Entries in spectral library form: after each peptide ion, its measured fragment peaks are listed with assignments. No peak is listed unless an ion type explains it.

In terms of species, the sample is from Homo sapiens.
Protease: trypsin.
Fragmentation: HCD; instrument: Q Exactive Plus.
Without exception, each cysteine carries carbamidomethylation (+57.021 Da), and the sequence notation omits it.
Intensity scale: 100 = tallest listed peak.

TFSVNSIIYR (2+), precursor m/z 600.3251
120.081 100 Imm-F
136.076 55 Imm-Y
158.092 9 y1-NH3
175.119 67 y1
221.128 86 a2
249.123 30 b2
318.145 11 b3-H2O
651.384 10 y5
765.422 43 y6
864.492 9 y7
951.524 62 y8
Confidence in the match: confident, 98%

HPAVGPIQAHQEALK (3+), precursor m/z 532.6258
101.071 12 Imm-Q
102.055 5 Imm-E
110.071 100 Imm-H
127.086 6 int(GP-CO)
129.102 28 y1-H2O
130.086 24 y1-NH3
141.102 14 int(PA-CO)
143.118 6 int(AV-CO)
147.112 27 y1
155.081 8 int(GP)
169.097 28 int(PA)
171.111 3 int(AV)
235.119 31 b2
242.147 3 int(IQ)
260.196 5 y2
268.165 9 int(PAV)
280.152 6 b6^2
288.145 9 b3-H2O
306.153 3 b3
331.229 4 y3
363.200 8 y6^2
398.712 3 y7^2
444.236 10 b5-H2O
454.230 4 y8-NH3^2
460.271 4 y4
462.245 21 b5
466.203 6 int(AHQE)
486.938 5 y14^3
526.622 11 precursor-H2O^3
526.947 3 precursor-NH3^3
559.798 7 b11-H2O^2
560.284 3 b11-NH3^2
567.816 7 y10^2
571.301 3 y5-NH3
588.333 7 y5
596.326 16 y11^2
624.316 11 b12-H2O^2
633.313 4 b12^2
645.857 8 y12^2
654.373 5 b7-H2O
659.835 9 b13-H2O^2
672.371 4 b7
725.391 13 y6
729.907 6 y14^2
796.430 15 y7
853.468 5 b9-H2O
907.464 5 y8-NH3
924.491 7 y8
1191.655 7 y11
Confidence in the match: confident, 99%

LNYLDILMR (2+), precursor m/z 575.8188
104.054 2 Imm-M
136.076 33 Imm-Y
157.109 2 y1-H2O
175.119 31 y1
200.139 14 a2
201.124 3 int(LD-CO)
211.107 29 b2-NH3
228.134 87 b2
229.119 7 int(LD)
245.131 2 int(LM)
249.159 14 int(YL-CO)
250.119 12 int(NY-CO)
277.154 3 int(YL)
278.113 3 int(NY)
289.132 10 y2-NH3
306.160 12 y2
342.203 8 int(LDI)
374.172 8 b3-NH3
391.196 15 b3
392.184 8 int(YLD)
402.215 3 y3-NH3
419.242 17 y3
532.328 63 y4
647.354 98 y5
760.439 69 y6
923.501 100 y7
1020.518 4 y8-NH3
1037.544 36 y8
Confidence in the match: confident, 99%

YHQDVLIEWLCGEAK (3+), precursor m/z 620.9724
101.072 6 Imm-Q
102.055 24 Imm-E
110.072 28 Imm-H
129.102 29 y1-H2O
130.086 16 y1-NH3
133.043 5 Imm-C(cam)
136.076 21 Imm-Y
147.113 22 y1
159.091 100 Imm-W
185.165 19 int(VL-CO)
199.180 10 int(LI-CO)
200.139 8 y2-H2O
201.123 19 y2-NH3
213.160 7 int(VL)
215.139 8 int(IE-CO)
218.149 22 y2
227.175 6 int(LI)
243.135 9 int(IE)
274.123 7 int(LC)
288.133 5 int(EW-CO)
301.129 23 b2
316.130 6 int(EW)
329.186 4 y3-H2O
343.161 4 int(QDV)
347.102 21 int(CGE)
347.188 5 y3
381.153 5 int(HQD)
404.214 29 y4
418.137 9 int(CGEA)
423.692 6 y7-NH3^2
429.185 9 b3
544.214 24 b4
564.246 59 y5
615.286 19 precursor-NH3^3
643.282 70 b5
677.328 51 y6
756.367 78 b6
863.411 52 y7
869.451 21 b7
992.443 35 y8
998.484 28 b8
1105.525 7 y9
1184.564 6 b9
Confidence in the match: confident, 99%